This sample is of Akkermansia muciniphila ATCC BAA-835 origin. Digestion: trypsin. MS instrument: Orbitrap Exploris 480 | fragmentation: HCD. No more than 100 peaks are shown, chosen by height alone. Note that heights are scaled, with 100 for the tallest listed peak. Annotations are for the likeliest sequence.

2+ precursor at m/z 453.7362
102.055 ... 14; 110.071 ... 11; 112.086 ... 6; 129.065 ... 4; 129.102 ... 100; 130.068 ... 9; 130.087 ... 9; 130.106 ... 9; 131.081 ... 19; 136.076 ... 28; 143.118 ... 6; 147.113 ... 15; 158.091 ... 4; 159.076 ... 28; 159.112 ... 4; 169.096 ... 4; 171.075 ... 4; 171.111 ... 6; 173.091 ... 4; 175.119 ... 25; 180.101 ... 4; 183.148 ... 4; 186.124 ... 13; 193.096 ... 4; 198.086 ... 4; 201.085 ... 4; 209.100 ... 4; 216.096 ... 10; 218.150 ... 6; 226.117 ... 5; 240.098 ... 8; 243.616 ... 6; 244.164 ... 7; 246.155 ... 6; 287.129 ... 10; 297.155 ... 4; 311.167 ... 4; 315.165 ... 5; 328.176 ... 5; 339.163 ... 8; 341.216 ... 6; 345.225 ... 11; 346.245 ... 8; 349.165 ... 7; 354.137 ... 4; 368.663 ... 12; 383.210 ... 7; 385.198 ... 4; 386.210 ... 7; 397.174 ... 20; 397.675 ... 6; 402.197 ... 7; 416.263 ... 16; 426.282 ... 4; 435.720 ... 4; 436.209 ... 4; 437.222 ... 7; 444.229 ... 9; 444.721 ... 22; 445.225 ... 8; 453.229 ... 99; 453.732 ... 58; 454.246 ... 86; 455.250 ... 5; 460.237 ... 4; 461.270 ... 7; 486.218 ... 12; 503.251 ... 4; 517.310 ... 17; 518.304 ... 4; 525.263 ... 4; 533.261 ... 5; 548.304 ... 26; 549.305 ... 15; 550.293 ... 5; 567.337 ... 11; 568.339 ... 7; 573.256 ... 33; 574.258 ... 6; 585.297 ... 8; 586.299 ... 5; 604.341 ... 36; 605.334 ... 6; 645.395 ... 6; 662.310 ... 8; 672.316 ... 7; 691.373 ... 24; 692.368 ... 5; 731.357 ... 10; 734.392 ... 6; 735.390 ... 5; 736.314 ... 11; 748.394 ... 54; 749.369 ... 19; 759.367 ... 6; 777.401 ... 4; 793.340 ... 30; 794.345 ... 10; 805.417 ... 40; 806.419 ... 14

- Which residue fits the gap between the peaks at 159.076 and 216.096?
  Peak-to-peak difference 57.020; matches glycine (G), residue mass 57.021.

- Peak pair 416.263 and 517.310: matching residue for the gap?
  The two peaks differ by 101.047; this matches threonine (T), residue mass 101.048.

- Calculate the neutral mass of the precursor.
  905.458 Da, found by subtracting 1.00728 from the m/z and multiplying the difference by 2.

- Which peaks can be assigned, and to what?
  - R-NH3 immonium, 112.086
- a2, 131.081
- y1-NH3, 158.091
- b2, 159.076
- y1, 175.119
- b3-H2O, 198.086
- b3, 216.096
- y3, 345.225
- y4, 416.263
- precursor²⁺, 453.732
- y5, 517.310
- y6, 604.341
- y7, 691.373
- y8, 748.394
- y9, 805.417
- y9 isotope, 806.419

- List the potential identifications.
  TGGSSTAGLR (confidence 99%)

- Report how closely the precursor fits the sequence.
  Taking 453.7356 as the calculated m/z, the error equals +1.3 ppm.

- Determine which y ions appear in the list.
  y1, y3, y4, y5, y6, y7, y8 and y9.

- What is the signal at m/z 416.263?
  The signal at m/z 416.263 corresponds to y4, namely the last 4 residues (AGLR), charge 1+.

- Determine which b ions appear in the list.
  b2 and b3.